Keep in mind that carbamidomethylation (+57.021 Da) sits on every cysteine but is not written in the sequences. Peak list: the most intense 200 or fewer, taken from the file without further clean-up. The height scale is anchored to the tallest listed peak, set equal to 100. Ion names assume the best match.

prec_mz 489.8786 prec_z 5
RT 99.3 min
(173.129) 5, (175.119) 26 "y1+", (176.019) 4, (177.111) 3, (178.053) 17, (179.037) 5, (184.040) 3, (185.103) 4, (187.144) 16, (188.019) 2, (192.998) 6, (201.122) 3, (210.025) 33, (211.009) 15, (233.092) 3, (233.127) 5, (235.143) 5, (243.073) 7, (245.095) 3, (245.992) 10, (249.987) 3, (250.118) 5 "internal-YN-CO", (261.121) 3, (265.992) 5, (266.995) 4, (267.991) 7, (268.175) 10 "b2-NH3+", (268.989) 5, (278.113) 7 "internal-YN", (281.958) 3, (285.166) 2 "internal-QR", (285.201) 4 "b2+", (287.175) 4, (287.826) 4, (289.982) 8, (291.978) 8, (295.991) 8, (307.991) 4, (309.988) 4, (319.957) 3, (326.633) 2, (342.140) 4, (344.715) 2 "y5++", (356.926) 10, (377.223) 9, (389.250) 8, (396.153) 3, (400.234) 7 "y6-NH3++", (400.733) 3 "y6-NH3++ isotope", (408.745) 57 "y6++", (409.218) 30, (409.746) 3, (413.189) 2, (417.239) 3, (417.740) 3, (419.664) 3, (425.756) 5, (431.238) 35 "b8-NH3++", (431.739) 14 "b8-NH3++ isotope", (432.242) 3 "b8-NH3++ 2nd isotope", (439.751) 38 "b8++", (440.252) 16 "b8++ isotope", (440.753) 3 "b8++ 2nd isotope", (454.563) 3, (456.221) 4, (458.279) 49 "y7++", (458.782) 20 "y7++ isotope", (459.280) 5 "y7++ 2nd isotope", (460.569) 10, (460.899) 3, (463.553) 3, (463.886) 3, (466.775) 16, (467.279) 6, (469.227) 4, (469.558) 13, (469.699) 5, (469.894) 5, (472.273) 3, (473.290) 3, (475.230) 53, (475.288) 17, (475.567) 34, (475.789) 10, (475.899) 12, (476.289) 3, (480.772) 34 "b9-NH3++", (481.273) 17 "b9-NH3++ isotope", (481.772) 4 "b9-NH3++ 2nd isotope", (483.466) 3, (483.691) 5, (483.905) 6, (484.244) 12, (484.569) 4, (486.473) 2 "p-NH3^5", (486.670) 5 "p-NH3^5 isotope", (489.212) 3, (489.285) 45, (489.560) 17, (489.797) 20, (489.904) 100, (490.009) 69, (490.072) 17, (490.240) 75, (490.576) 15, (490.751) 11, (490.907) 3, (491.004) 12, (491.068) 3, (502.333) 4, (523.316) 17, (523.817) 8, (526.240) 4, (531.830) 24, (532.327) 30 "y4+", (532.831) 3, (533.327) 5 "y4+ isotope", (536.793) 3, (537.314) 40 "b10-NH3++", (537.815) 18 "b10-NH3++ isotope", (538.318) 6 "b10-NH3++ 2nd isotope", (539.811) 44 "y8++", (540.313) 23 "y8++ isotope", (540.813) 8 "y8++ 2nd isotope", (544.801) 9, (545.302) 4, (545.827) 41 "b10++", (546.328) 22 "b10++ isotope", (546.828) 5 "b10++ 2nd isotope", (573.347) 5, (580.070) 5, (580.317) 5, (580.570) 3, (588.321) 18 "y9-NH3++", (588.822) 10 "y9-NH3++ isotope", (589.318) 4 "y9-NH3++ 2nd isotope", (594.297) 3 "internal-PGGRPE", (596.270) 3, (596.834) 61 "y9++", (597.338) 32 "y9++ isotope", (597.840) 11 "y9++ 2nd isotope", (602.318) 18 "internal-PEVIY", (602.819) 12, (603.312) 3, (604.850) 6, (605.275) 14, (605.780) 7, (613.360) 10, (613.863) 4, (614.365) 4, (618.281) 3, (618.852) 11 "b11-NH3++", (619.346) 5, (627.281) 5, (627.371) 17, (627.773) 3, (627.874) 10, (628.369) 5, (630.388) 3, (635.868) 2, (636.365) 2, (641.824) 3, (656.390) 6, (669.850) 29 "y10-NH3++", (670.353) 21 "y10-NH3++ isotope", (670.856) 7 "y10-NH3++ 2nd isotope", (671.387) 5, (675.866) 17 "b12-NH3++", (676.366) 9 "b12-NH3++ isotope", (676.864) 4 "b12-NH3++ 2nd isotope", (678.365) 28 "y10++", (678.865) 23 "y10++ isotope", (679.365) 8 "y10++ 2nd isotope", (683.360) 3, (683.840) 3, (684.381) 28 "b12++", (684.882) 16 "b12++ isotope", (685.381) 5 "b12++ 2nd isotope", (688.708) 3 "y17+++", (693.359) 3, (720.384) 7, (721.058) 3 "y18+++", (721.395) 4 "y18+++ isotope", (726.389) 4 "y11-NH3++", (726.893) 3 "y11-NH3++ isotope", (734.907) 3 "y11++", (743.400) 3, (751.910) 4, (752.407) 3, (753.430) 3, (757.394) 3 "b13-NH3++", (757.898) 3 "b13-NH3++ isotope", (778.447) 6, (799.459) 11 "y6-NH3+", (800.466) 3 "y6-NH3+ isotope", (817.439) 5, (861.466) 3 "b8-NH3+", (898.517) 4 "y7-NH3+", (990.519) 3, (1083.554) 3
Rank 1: KRPGGRPEVIYNYVQRPFIR - probable, 90%
Mods: none
Molecular formula: C112H177N35O27
Precursor mass error: +0.5 ppm
Explained intensity: 46%
Backbone bonds with an ion: 12 of 19
Protein match: BTB/POZ domain-containing protein 10 (Btbd10, Q80X66)
Location: 383-402
Neutral mass: 2444.357 Da
Residues whose order the peaks leave open: K1-R2, G4-E8, P17-I19

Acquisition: Organism: Mus musculus. Conditions of this sample: material: embryonic stem cells; genotype: Usp7 knockout; treatment: anti-USP7 immunoprecipitation; extract: USP7 immunoprecipitate. Digested with trypsin. The spectra were recorded on Q Exactive Plus.